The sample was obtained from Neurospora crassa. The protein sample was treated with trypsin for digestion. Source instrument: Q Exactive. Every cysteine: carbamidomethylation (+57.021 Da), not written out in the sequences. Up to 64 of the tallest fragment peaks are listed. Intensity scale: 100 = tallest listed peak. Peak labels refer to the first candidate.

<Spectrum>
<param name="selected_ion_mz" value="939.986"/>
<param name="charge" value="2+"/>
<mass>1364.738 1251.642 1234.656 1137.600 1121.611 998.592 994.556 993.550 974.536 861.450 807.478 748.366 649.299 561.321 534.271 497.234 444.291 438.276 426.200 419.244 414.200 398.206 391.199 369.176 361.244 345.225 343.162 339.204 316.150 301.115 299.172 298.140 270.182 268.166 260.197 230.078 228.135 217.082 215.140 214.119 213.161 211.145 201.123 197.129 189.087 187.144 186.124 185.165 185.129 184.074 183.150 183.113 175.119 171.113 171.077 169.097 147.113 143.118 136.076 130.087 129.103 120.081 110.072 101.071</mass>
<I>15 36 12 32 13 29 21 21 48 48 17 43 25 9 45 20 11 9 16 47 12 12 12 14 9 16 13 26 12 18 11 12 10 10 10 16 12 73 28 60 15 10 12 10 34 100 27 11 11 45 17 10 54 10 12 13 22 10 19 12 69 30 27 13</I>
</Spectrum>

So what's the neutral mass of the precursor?
Subtract 1.00728 from the m/z and multiply the result by 2: 1877.957 Da.

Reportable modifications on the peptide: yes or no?
No, none.

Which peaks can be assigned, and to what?
136.076 = imm(Y); 175.119 = y1; 187.144 = a2; 197.129 = b2-H2O; 215.140 = b2; 228.135 = int(LGG); 230.078 = int(GGD); 299.172 = int(ALN); 301.115 = int(GGDA); 343.162 = int(LGGD); 391.199 = int(LNY); 414.200 = int(DALN); 419.244 = y3; 426.200 = b5-H2O; 497.234 = b6-H2O; 534.271 = y4; 649.299 = y5; 748.366 = y6; 861.450 = y7; 974.536 = y8; 1137.600 = y9; 1251.642 = y10; 1364.738 = y11

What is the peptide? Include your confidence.
1) TLGGDALNYLIVDDMIR, almost certain

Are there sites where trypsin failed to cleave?
No missed sites.

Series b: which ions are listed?
b2.

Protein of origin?
Chaperone dnaK (NCU09485, Q7SBZ8), residues 288 to 304.